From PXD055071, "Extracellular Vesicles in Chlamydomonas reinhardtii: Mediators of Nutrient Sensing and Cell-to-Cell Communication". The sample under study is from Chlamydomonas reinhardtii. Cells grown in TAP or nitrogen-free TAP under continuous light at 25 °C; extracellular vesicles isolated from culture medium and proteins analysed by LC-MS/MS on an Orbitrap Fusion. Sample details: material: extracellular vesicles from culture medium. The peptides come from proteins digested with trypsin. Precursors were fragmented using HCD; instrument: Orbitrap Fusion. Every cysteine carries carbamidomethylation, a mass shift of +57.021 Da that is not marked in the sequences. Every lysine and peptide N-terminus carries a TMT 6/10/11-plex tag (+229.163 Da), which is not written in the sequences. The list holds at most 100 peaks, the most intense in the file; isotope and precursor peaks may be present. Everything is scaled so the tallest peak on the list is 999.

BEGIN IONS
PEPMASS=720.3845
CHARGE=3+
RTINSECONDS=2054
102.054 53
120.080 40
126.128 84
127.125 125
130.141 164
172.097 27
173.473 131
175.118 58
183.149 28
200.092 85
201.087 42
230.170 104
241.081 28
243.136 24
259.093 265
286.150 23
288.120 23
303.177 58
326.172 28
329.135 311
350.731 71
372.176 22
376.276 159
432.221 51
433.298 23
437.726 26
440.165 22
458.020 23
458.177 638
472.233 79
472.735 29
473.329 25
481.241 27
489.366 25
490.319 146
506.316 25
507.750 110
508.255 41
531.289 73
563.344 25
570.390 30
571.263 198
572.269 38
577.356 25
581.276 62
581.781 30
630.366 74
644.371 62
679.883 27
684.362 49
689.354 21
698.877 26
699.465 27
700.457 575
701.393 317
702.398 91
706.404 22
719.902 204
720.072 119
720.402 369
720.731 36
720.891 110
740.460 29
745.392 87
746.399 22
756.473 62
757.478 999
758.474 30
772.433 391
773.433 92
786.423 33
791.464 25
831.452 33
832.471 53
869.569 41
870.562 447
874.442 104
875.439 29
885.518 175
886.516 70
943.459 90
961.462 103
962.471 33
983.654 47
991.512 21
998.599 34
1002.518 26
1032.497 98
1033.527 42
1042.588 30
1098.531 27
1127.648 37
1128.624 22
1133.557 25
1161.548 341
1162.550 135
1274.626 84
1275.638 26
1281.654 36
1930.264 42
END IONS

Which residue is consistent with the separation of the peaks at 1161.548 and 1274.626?
The spacing comes out at 113.078. That corresponds to leucine or isoleucine (L/I), residue mass 113.084.

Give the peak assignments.
102.054 imm(E), 126.128 reporter, 127.125 reporter, 130.141 reporter, 175.118 y1+, 230.170 tag ion, 286.150 y2-NH3+, 288.120 internal-ESA, 303.177 y2+, 432.221 y3+, 473.329 a3+, 531.289 y4+, 630.366 b4+, 644.371 y5+, 684.362 y6-NH3+, 698.877 y13-H2O++, 701.393 y6+, 702.398 y6+ isotope, 745.392 b5+, 746.399 b5+ isotope, 772.433 y7+, 773.433 y7+ isotope, 874.442 b6+, 875.439 b6+ isotope, 885.518 y8+, 886.516 y8+ isotope, 943.459 b7-H2O+, 961.462 b7+, 962.471 b7+ isotope, 998.599 y9+, 1032.497 b8+, 1127.648 y10+, 1133.557 a9+, 1161.548 b9+, 1162.550 b9+ isotope, 1274.626 b10+, 1275.638 b10+ isotope

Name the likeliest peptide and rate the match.
TLGEDESAELLAGLVEQR
Estimated probability: 99%
Not ruled out: none

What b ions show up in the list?
b4, b5, b6, b7, b8, b9 and b10.

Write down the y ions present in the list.
y1, y2, y3, y4, y5, y6, y7, y8, y9 and y10.